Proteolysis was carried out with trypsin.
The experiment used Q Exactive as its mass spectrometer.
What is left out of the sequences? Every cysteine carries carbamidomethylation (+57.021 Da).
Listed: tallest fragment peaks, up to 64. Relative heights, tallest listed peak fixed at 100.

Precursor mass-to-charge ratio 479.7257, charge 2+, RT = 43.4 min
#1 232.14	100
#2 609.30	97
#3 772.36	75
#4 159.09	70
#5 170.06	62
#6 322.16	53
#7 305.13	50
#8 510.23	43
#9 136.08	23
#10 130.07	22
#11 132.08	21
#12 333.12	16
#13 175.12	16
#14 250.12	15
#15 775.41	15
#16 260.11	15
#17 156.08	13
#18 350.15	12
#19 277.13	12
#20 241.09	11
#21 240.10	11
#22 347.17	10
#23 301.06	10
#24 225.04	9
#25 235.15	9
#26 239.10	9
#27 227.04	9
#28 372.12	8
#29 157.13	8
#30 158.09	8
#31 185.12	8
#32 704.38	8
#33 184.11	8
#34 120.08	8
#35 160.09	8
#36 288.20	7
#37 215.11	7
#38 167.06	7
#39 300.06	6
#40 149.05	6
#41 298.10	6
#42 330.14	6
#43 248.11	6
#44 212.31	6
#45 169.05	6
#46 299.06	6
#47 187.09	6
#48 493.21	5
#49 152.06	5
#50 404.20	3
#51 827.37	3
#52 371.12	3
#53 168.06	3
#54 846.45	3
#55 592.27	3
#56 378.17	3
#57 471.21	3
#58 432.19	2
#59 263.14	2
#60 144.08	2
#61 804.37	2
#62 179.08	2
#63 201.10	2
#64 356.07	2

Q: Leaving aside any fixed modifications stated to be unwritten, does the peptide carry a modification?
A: No, there is none to report.

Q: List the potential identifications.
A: WYVYDGR
Match confidence: 0.99

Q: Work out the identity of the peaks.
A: y2 (232.14) | y5 (609.30) | y6 (772.36) | immonium W (159.09) | a2 (322.16) | y4 (510.23) | immonium Y (136.08) | y1 (175.12) | b2 (350.15) | y3 (347.17) | int YV-28 (235.15) | y1-17 (158.09) | y2-17 (215.11) | y3-17 (330.14) | y4-17 (493.21) | y5-17 (592.27) | y6-17^2 (378.17) | prec-17^2 (471.21) | int YV (263.14)